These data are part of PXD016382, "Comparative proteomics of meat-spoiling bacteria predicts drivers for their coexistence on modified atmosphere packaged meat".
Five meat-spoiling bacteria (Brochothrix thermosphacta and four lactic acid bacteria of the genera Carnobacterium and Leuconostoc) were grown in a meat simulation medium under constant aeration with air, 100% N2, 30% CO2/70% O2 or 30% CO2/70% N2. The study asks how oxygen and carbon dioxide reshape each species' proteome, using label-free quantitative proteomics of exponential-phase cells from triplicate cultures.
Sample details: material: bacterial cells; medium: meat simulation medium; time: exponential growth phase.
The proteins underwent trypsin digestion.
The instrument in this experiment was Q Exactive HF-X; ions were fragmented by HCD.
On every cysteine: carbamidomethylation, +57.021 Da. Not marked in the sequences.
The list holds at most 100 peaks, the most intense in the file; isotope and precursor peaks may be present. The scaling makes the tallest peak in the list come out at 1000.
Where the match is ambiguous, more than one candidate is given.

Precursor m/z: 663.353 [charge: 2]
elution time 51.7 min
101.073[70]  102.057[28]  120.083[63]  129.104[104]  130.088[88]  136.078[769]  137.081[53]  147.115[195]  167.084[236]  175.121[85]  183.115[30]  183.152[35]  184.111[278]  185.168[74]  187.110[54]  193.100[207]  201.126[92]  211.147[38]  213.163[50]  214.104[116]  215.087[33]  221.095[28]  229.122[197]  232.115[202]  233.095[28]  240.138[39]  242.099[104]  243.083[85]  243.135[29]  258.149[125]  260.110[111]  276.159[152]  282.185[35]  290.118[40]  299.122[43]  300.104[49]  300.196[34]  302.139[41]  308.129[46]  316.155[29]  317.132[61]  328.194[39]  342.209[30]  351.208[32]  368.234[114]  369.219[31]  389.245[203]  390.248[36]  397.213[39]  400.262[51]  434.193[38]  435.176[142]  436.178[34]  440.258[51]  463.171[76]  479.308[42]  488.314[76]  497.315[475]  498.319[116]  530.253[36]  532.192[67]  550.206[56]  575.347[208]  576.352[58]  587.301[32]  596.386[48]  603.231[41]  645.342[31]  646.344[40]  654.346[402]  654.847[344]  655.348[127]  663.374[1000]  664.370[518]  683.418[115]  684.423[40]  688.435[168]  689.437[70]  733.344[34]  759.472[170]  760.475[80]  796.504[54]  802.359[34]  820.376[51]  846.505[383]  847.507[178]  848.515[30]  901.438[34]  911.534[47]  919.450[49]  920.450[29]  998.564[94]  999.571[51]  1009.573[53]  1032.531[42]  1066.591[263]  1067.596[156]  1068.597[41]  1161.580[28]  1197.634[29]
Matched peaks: a1 101.073, immonium E 102.057, y1-H2O 129.104, y1-NH3 130.088, immonium Y 136.078, immonium Y M+1 137.081, y1 147.115, int. LS-H2O 183.115, int. VL-CO 185.168, int. SV 187.110, int. GY-CO 193.100, int. LS 201.126, int. VL 213.163, int. GY 221.095, a2 232.115, b2-H2O 242.099, b2-NH3 243.083, int. LE 243.135, y2-H2O 258.149, b2 260.110, y2 276.159, int. LSV-H2O 282.185, int. GYS-H2O 290.118, b3-H2O 299.122, b3-NH3 300.104, int. LSV 300.196, int. GYS 308.129, b3 317.132, int. VLE 342.209, y3 389.245, y3 M+1 390.248, b4-NH3 463.171, y4 488.314, b5-NH3 550.206, y5 575.347, y5 M+1 576.352, prec-H2O^2+ 654.346, prec-H2O^2+ M+1 654.847, prec-H2O^2+ M+2 655.348, y6 688.435, y6 M+1 689.437, b7-H2O 733.344, y7 759.472, y7 M+1 760.475, b8-H2O 820.376, y8 846.505, y8 M+1 847.507, y8 M+2 848.515, b9-H2O 919.450, b9-H2O M+1 920.450, y9 1009.573, b10-H2O 1032.531, y10 1066.591, y10 M+1 1067.596, y10 M+2 1068.597, b11-H2O 1161.580, y11 1197.634
Ranked matches: {"QMGYSALSVLEK": 0.99}
Calculated monoisotopic mass: 1324.6697 Da | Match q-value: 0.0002 | Protein match: Beta-ketoacyl-[acyl-carrier-protein] synthase III (fabH, A0A1D2KCR8) | Location: 212-223 | Organism: Brochothrix thermosphacta
Likely interfering peptide: LDVSDLSVPPGVK [z=2] - b2 229.122, b3 328.194, y4 400.262, y5 497.315, b5 530.253, y6 596.386, y7 683.418, y8 796.504, y9 911.534, y10 998.564